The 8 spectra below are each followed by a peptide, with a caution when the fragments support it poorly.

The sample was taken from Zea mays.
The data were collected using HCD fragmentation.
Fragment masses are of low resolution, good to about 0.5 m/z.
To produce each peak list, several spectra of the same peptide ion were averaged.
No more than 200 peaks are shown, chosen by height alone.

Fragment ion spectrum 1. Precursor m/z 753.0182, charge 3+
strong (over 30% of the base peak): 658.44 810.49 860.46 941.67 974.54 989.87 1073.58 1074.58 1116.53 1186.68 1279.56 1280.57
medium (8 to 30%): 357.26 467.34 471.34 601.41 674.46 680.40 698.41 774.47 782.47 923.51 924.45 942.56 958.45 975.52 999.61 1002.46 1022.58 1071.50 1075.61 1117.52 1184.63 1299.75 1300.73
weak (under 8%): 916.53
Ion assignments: 601.41 y5, 658.44 y6 +G, 860.46 y8 +SD, 974.54 y9 +N, 1073.58 y10 +V, 1186.68 y11 +I, 1299.75 y12 +L, 941.67 y17^2, 958.45 b8, 1071.50 b9 +L, 1184.63 b10 +I, 357.26 y3-H2O, 774.47 y14-H2O^2, 975.52 y9 isotope, 1074.58 y10 isotope, 1300.73 y12 isotope
Best match: TC(cam)NTQSEHLIVNSDGPEEVK
How sure: 0.90
Alternatives: none in contention

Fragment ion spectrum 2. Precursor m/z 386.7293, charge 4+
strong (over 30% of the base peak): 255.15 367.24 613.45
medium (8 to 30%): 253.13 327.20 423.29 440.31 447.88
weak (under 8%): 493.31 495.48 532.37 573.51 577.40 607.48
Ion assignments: 613.45 y5, 447.88 y8^2 +GSH, 327.20 b3 +TKP, 440.31 b4 +L, 255.15 y2-NH3, 367.24 y3-H2O, 495.48 y9-H2O^2, 423.29 b4-NH3
Best match: TKPLPLGSHDIIPR
How sure: 0.90
Alternatives: none in contention

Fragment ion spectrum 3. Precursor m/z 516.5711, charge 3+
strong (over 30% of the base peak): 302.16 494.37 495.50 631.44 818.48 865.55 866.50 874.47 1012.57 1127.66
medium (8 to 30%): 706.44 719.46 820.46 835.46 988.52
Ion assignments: 494.37 y4, 631.44 y5 +H, 865.55 y7 +SF, 1012.57 y8 +F, 1127.66 y9 +D, 866.50 y7 isotope
Best match: SM(ox)WDFSFHALYK
How sure: 0.80
Alternatives: SMW(ox)DFSFHALYK [0.10]
Positional isomers that this scan does not fully resolve.

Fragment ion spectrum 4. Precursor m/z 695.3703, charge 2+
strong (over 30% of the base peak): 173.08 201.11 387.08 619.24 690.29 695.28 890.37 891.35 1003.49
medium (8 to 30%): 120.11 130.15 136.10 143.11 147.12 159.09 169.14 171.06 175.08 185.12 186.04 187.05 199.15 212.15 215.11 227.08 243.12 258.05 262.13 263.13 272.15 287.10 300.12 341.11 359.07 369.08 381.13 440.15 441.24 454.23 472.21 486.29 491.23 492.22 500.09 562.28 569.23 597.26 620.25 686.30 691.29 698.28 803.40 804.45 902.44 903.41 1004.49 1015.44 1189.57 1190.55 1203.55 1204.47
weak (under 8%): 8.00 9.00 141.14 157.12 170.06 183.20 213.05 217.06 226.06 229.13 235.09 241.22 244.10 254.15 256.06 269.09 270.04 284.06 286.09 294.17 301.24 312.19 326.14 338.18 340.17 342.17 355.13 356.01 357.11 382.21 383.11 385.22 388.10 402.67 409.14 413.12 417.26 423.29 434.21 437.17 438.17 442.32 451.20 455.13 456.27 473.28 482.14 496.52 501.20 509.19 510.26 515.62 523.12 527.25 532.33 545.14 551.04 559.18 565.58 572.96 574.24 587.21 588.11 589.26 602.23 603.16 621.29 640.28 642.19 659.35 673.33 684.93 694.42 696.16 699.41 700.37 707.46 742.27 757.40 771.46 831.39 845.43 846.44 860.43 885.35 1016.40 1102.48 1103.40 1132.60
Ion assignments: 175.08 y1 +R, 262.13 y2 +S, 434.21 y4 +TA, 491.23 y5 +G, 562.28 y6 +A, 619.24 y7 +G, 690.29 y8 +A, 803.40 y9 +L, 890.37 y10 +S, 1003.49 y11 +I, 1132.60 y12 +E, 1189.57 y13 +G, 201.11 b2 +SL, 258.05 b3 +G, 387.08 b4 +E, 500.09 b5 +I, 587.21 b6 +S, 700.37 b7 +L, 771.46 b8 +A, 602.23 y7-NH3, 369.08 b4-H2O, 482.14 b5-H2O, 569.23 b6-H2O, 173.08 a2, 359.07 a4, 472.21 a5, 559.18 a6, 686.30 precursor-H2O^2, 388.10 b4 isotope, 620.25 y7 isotope, 691.29 y8 isotope, 804.45 y9 isotope, 891.35 y10 isotope, 1004.49 y11 isotope, 1190.55 y13 isotope
Best match: SLGEISLAGAGTASR
How sure: 0.99
Alternatives: none in contention

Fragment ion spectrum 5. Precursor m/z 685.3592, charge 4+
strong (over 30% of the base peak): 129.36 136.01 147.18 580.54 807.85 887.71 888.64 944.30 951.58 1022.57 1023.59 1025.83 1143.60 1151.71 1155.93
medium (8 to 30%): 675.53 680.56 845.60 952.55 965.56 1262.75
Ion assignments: 147.18 y1 +K, 951.58 y8, 1022.57 y9 +A, 580.54 y10^2 +H, 1025.83 y19^2, 1155.93 y21^2 +PY, 136.01 imm. Y, 952.55 y8 isotope, 1023.59 y9 isotope
Best match: SLVEPYTAGHNILLAHAEAVDLYNK
How sure: 0.90
Alternatives: none in contention

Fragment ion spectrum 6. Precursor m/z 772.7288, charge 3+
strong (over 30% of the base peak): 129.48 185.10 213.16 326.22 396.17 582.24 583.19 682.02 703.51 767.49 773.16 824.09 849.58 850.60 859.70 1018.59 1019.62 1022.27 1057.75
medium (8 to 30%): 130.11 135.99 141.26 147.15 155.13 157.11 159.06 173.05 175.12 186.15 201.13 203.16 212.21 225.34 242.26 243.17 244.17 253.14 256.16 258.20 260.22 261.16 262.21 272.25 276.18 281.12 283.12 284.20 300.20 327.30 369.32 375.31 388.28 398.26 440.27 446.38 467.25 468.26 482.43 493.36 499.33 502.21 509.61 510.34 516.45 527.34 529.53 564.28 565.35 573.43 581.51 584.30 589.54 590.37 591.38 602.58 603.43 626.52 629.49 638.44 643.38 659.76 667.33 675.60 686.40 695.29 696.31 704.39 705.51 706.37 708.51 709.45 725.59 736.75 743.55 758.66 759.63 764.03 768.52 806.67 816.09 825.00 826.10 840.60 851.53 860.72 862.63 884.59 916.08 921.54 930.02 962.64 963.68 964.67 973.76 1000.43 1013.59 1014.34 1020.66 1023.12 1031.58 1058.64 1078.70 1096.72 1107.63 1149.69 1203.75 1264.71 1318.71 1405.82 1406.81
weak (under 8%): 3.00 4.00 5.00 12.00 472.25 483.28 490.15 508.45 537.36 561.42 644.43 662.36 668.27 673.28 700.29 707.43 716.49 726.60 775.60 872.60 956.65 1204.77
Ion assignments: 147.15 y1 +K, 276.18 y2 +E, 375.31 y3 +V, 446.38 y4 +A, 561.42 y5 +D, 708.51 y6 +F, 921.54 y9 +GGV, 1018.59 y10 +P, 1203.75 y12 +GK, 602.58 y12^2, 1318.71 y13 +N(deam), 659.76 y13^2, 1405.82 y14 +S, 703.51 y14^2, 767.49 y15^2 +Q, 824.09 y16^2 +L, 859.70 y17^2 +A, 916.08 y18^2 +L, 973.76 y19^2 +D, 1022.27 y20^2 +P, 682.02 y20^3, 1057.75 y21^2 +A, 203.16 b2 +TT, 850.60 y17-H2O^2, 185.10 b2-H2O, 256.16 b3-H2O, 175.12 a2, 1019.62 y10 isotope, 1204.77 y12 isotope, 1406.81 y14 isotope
Best match: TTAPDLALQSN(deam)GKPGGVFDAVEK
How sure: 0.99
Alternatives: none in contention

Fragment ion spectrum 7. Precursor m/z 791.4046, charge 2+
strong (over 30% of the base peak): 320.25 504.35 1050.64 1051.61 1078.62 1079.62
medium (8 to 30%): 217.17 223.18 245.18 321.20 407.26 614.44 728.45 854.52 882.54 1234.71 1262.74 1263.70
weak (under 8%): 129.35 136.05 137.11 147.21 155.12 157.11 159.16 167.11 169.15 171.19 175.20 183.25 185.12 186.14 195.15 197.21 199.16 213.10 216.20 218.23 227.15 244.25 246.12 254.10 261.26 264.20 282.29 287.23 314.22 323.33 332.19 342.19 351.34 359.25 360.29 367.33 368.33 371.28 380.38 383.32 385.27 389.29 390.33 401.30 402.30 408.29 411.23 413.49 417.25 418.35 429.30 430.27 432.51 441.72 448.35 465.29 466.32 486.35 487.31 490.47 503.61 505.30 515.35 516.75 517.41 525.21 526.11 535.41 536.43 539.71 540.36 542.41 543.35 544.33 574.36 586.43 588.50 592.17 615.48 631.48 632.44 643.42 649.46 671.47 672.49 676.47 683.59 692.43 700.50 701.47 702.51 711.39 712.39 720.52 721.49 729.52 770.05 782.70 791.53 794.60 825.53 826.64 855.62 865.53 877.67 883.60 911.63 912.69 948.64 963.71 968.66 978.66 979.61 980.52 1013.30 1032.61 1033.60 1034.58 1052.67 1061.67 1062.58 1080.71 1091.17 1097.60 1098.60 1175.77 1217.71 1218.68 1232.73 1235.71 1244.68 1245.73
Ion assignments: 223.18 y2 +FG, 320.25 y3 +P, 407.26 y4 +S, 504.35 y5 +P, 854.52 y9, 911.63 y10 +G, 359.25 b3 +RSD, 430.27 b4 +A, 543.35 b5 +L, 614.44 b6 +A, 671.47 b7 +G, 728.45 b8 +G, 882.54 b10 +PG, 979.61 b11 +P, 1078.62 b12 +V, 1262.74 b14 +PS, 486.35 y5-H2O, 342.19 b3-NH3, 1061.67 b12-NH3, 1244.68 b14-H2O, 515.35 a5, 586.43 a6, 1050.64 a12, 1234.71 a14, 360.29 b3 isotope, 408.29 y4 isotope, 487.31 y5-H2O isotope, 505.30 y5 isotope, 544.33 b5 isotope, 615.48 b6 isotope, 672.49 b7 isotope, 729.52 b8 isotope, 855.62 y9 isotope, 883.60 b10 isotope, 912.69 y10 isotope, 980.52 b11 isotope, 1062.58 b12-NH3 isotope, 1079.62 b12 isotope, 1263.70 b14 isotope
Best match: RSDALAGGPGPVPSPFG
How sure: 0.99
Alternatives: none in contention

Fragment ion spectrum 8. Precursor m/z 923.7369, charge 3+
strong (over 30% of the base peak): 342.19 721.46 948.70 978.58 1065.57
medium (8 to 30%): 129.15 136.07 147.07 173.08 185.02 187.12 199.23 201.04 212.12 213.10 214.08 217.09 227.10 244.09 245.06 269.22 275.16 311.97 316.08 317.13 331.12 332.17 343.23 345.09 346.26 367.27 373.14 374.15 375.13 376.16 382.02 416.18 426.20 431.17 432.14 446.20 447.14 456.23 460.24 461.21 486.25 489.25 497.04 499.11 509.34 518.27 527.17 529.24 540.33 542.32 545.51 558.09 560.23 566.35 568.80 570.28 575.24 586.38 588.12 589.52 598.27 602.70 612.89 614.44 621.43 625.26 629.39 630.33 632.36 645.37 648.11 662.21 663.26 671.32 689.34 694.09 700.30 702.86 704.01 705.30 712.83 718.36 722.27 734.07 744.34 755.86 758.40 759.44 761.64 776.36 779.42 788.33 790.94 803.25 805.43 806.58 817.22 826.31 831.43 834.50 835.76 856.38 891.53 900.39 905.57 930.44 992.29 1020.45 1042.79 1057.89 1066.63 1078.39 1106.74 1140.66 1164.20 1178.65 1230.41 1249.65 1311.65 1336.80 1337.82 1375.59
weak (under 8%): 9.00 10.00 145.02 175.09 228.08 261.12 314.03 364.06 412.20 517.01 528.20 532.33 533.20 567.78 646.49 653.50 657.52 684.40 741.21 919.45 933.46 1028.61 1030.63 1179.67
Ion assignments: 147.07 y1 +K, 275.16 y2 +K, 346.26 y3 +A, 509.34 y4 +Y, 721.46 y6 +PD, 834.50 y7 +L, 891.53 y8 +G, 978.58 y9 +S, 1065.57 y10 +S, 533.20 y10^2, 1178.65 y11 +L, 1249.65 y12 +A, 1336.80 y13 +S, 948.70 y18^2, 992.29 y19^2 +S, 1042.79 y20^2 +T, 1106.74 y22^2 +GA, 1164.20 y23^2 +D, 145.02 b2 +SG, 558.09 b5 +S(ph)MD, 129.15 y1-H2O, 214.08 b3-H3PO4, 1020.45 b11-H3PO4, 919.45 b20-H3PO4^2, 136.07 imm. Y, 722.27 y6 isotope, 1066.63 y10 isotope, 1179.67 y11 isotope, 1337.82 y13 isotope
Best match: SGS(ph)MDGATSPFEGESALSSGLPDYAKK
How sure: 0.70
Alternatives: S(ph)GSMDGATSPFEGESALSSGLPDYAKK [0.30]
Positional isomers that this scan does not fully resolve.